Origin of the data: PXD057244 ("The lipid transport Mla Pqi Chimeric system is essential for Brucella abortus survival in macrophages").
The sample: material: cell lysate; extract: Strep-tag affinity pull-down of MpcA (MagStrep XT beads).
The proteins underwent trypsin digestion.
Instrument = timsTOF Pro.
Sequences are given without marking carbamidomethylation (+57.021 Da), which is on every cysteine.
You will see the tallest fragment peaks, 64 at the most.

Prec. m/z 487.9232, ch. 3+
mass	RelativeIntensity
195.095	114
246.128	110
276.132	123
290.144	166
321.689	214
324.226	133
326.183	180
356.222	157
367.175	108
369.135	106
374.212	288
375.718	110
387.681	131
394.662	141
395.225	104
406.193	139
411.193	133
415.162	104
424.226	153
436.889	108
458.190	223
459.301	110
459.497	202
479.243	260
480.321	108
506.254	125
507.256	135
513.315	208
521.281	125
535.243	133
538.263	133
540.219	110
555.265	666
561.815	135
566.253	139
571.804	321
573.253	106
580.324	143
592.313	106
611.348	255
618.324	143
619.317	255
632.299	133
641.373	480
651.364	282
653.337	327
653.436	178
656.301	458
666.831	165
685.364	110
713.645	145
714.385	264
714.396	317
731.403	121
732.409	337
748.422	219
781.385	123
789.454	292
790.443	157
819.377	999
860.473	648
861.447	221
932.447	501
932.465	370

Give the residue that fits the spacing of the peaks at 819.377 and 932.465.
A difference of 113.088 is observed; it matches leucine or isoleucine (L/I), residue mass 113.084.

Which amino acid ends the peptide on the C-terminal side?
Arginine [R].

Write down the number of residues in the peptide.
It contains 13 residues.

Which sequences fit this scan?
- GVYPILYTGAHDR (prob. 99%)

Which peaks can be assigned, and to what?
290.14: y2, 555.27: y5, 656.30: y6, 819.38: y7, 932.47: y8, 571.80: y10++, 653.34: y11++, 367.18: internal TGAH